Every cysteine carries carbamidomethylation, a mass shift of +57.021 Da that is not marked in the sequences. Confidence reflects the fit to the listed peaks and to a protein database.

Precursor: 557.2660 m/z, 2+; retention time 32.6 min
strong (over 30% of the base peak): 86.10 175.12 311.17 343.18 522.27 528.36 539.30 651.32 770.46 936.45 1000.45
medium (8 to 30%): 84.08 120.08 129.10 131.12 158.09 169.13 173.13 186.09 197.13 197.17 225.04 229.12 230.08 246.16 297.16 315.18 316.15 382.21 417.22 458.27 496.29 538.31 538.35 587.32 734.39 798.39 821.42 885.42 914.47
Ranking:
  EVSDFM[+15.9949]LTR (strong, 85%)
  EVSFDM[+15.9949]LTR (very weak, 5%)
Two adjacent residues could be the other way round.
Mass error: +0.2 ppm
Identified fragments (first sequence): L/I immonium (86.10); F immonium (120.08); y1-NH3 (158.09); y1 (175.12); b2 (229.12); b3 (316.15); y6-CH4SO (734.39); y6 (798.39); y7-CH4SO (821.42); y7 (885.42)

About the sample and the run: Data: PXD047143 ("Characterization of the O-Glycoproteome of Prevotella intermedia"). Biological source: Prevotella intermedia ATCC 25611 = DSM 20706. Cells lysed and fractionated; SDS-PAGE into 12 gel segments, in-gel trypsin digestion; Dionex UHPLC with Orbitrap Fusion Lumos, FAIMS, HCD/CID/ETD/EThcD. Conditions of this sample: strain: ATCC 25611. Proteins were subjected to digestion with trypsin. The spectra were recorded on Orbitrap Fusion Lumos.